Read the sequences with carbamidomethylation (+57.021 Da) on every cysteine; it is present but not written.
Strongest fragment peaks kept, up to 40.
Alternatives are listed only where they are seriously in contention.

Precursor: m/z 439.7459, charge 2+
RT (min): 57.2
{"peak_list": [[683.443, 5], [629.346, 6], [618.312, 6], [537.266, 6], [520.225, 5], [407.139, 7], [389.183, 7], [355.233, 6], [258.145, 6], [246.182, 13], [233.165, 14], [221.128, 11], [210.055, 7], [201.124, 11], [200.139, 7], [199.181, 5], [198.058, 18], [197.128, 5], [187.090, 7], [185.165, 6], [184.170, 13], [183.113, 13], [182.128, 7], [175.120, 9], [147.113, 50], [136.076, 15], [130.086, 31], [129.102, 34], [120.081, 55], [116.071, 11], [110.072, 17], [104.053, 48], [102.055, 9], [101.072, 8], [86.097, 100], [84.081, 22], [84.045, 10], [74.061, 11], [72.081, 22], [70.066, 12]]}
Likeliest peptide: M(+15.99)MQLIVK, probability 75%; else MM(+15.99)QLIVK, probability 25%
Protein match: RRM domain-containing protein (hrpu-2, G4SPY0) | Location: 371-377 | Species: Caenorhabditis elegans
Annotation, assuming the first: 72.081 V immonium; 84.045 Q-NH3 immonium; 84.081 K-NH3 immonium; 86.097 L/I immonium; 101.072 Q immonium; 104.053 M immonium; 129.102 y1-H2O; 130.086 y1-NH3; 147.113 y1; 246.182 y2; 355.233 int. QLI; 407.139 b3; 520.225 b4

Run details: Species in the dataset: Caenorhabditis elegans and Homo sapiens. Cleaved with trypsin. MS instrument: Q Exactive HF | fragmentation: HCD.